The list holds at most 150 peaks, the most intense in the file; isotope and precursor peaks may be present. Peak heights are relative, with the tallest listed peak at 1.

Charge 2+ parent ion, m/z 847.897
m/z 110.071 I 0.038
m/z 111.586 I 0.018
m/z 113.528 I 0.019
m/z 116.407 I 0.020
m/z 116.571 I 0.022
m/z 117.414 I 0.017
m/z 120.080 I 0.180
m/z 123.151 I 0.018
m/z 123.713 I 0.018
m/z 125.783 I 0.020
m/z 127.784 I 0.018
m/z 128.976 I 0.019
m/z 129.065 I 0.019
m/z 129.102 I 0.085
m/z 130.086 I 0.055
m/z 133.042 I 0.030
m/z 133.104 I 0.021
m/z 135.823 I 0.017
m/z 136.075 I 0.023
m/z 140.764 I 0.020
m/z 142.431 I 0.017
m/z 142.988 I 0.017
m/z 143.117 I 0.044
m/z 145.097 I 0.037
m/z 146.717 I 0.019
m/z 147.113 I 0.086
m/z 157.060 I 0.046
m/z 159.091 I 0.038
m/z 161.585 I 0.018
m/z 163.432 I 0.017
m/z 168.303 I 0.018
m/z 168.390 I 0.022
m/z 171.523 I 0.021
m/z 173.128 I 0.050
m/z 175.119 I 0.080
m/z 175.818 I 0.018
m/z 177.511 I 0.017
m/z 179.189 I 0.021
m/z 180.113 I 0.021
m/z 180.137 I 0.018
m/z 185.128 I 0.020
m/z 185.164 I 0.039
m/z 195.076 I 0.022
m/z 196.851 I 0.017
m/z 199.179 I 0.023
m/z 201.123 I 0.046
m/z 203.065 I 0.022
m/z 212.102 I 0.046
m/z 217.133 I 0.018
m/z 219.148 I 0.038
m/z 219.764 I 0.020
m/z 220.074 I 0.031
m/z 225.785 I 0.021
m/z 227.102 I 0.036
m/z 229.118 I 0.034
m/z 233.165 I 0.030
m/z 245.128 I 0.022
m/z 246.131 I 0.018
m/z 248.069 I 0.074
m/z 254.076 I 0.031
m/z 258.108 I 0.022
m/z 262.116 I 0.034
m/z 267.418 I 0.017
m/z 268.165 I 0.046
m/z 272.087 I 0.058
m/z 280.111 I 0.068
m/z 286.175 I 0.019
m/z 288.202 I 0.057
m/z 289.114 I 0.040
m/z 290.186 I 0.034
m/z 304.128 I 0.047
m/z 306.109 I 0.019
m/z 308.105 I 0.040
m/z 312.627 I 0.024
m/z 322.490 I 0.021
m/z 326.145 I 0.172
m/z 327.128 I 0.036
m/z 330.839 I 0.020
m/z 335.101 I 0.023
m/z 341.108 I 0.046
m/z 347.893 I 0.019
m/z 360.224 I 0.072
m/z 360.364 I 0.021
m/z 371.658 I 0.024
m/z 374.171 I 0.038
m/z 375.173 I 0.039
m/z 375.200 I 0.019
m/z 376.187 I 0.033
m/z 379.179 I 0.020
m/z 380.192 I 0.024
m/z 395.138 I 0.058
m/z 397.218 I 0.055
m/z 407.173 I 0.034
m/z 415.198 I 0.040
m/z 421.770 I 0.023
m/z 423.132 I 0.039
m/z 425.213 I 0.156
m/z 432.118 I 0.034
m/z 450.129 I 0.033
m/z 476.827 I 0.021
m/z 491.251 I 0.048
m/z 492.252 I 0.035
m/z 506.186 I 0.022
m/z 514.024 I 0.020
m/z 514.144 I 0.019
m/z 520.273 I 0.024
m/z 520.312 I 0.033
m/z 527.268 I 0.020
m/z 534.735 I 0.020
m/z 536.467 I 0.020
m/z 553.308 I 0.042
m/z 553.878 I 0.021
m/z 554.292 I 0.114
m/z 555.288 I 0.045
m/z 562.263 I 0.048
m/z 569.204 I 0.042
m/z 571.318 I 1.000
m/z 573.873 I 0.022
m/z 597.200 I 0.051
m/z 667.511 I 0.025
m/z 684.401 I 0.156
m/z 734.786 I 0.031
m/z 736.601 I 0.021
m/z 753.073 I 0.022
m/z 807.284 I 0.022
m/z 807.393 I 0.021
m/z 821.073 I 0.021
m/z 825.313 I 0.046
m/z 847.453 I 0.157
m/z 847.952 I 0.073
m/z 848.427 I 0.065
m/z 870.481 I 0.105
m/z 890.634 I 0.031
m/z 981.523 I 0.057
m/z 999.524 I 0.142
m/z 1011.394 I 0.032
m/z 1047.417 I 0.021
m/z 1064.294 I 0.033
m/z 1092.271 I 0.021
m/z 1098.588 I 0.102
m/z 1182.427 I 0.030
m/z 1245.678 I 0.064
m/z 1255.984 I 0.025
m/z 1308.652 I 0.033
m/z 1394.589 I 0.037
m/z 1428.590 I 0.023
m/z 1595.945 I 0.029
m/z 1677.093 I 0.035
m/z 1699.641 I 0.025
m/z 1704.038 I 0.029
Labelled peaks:
147.113	y1 +K
360.224	y3 +NV
571.318	y5 +PN
684.401	y6 +I
870.481	y7 +W
999.524	y8 +E
1098.588	y9 +V
1245.678	y10 +F
203.065	b2 +N(deam)S
450.129	b4 +SC(cam)
597.200	b5 +F
825.313	b7 +VE
1011.394	b8 +W
129.102	y1-H2O
130.086	y1-NH3
554.292	y5-NH3
981.523	y8-H2O
491.251	y8-H2O^2+
272.087	b3-H2O
432.118	b4-H2O
807.284	b7-H2O
569.204	a5
201.123	int. VE-CO
212.102	int. PN
220.074	int. SC(cam)-CO
229.118	int. VE
248.069	int. SC(cam)
280.111	int. C(cam)F-CO
308.105	int. C(cam)F
326.145	int. PNN
335.101	int. SSC(cam)
376.187	int. FVE
395.138	int. SC(cam)F
407.173	int. C(cam)FV
415.198	int. VEW
425.213	int. PNNV
562.263	int. FVEW
120.080	immonium F
133.042	immonium C(cam)
159.091	immonium W
Putative IDs:
- N(deam)SSC(cam)FVEWIPNNVK, 99%
PTMs: deamidation on N1 and carbamidomethylation on C4; Molecular formula: C75H111N19O24S; Calculated mass: 1693.7770 Da; Matched intensity: 53%; Source protein: Tubulin beta-1 chain (TUBB1, Q9H4B7); Location: 337-350; Protein's organism: Homo sapiens; Measured neutral mass: 1693.779 Da; Order not shown by the fragments: N1-S2, S3-C4, P10-N11, N12-V13

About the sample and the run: The sample comes from Homo sapiens. Sample conditions: clinical group: histologically normal; time: adult; material: platelets; extract: SDS-PAGE gel protein fractionation; method: gel fractionation, LTQ Orbitrap Elite; fraction: 22. Enzyme used for proteolysis: trypsin. Precursor fragmentation: HCD.